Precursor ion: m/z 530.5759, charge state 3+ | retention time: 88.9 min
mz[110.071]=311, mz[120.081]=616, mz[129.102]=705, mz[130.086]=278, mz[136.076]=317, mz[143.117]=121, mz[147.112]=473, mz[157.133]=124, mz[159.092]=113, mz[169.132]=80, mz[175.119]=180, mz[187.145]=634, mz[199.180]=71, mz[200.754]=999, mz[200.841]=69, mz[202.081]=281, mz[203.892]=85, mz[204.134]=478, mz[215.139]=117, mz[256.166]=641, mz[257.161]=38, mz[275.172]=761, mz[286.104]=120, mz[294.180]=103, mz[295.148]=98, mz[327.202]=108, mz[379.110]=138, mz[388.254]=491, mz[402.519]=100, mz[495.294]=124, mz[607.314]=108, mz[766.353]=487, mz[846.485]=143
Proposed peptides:
- SNFFNDVC(cam)SMLQK: good, 90%
Modified residues: carbamidomethylation on C8; Chemical formula: C68H104N18O22S2; Mass error: +2.8 ppm; Bond coverage: 5 of 12; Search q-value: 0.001; From protein: Delta-1-pyrroline-5-carboxylate synthase (LOC412948, A0A7M7MWC8); Protein positions: 619-631; Order not fixed by the main ion series: S1-N2, F3-V7, C8-M10
Ion assignments:
mz[110.071]=311 unknown, mz[120.081]=616 imm F, mz[129.102]=705 y1-H2O, mz[130.086]=278 y1-NH3, mz[136.076]=317 unknown, mz[143.117]=121 unknown, mz[147.112]=473 y1, mz[157.133]=124 unknown, mz[159.092]=113 unknown, mz[169.132]=80 unknown, mz[175.119]=180 unknown, mz[187.145]=634 unknown, mz[199.180]=71 unknown, mz[200.754]=999 unknown, mz[200.841]=69 unknown, mz[202.081]=281 b2, mz[203.892]=85 unknown, mz[204.134]=478 unknown, mz[215.139]=117 unknown, mz[256.166]=641 unknown, mz[257.161]=38 y2-H2O, mz[275.172]=761 y2, mz[286.104]=120 unknown, mz[294.180]=103 unknown, mz[295.148]=98 unknown, mz[327.202]=108 unknown, mz[379.110]=138 C(cam)SM internal, mz[388.254]=491 y3, mz[402.519]=100 unknown, mz[495.294]=124 unknown, mz[607.314]=108 unknown, mz[766.353]=487 y6, mz[846.485]=143 unknown

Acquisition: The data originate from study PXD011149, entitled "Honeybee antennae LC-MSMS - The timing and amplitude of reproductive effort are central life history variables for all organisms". Sample: Apis mellifera. Proteins were cut into peptides with trypsin. Instrument for these spectra: Q Exactive.